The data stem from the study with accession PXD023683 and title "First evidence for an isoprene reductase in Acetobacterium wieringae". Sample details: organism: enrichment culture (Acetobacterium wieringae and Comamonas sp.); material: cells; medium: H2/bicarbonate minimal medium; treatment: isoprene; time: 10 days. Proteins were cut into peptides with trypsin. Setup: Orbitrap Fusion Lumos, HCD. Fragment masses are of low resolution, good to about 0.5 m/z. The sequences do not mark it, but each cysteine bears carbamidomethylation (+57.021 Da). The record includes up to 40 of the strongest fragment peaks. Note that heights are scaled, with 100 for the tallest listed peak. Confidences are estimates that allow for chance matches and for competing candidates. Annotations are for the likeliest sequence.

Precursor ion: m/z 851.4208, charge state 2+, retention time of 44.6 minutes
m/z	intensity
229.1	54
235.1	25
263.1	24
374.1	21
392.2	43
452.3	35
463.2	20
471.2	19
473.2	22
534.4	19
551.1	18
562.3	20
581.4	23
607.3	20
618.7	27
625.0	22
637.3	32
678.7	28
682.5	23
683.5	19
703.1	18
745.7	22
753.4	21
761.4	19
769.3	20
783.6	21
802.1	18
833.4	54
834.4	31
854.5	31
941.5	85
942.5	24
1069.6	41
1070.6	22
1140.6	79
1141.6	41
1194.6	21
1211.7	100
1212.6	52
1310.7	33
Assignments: 452.3: y4; 581.4: y5 +E; 682.5: y6 +T; 753.4: y7 +A; 854.5: y8 +T; 941.5: y9 +S; 471.2: y9²⁺; 1069.6: y10 +Q; 1140.6: y11 +A; 1211.7: y12 +A; 1310.7: y13 +V; 229.1: b2 +EV; 392.2: b3 +Y; 562.3: b5 +VA; 761.4: b7 +AQ; 1194.6: y12-NH3; 374.1: b3-H2O; 473.2: b4-H2O; 463.2: a4; 534.4: a5; 942.5: y9 13C; 1070.6: y10 13C; 1141.6: y11 13C; 1212.6: y12 13C
Plausible peptides:
* EVYVAAQSTATEFSAK - secure
Modifications: none | Error: +0.8 ppm | Cleavages seen: 11 of 15 | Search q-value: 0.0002 | Measured neutral mass: 1700.827 Da | Residues the ladder does not order: E1-V2, F13-K16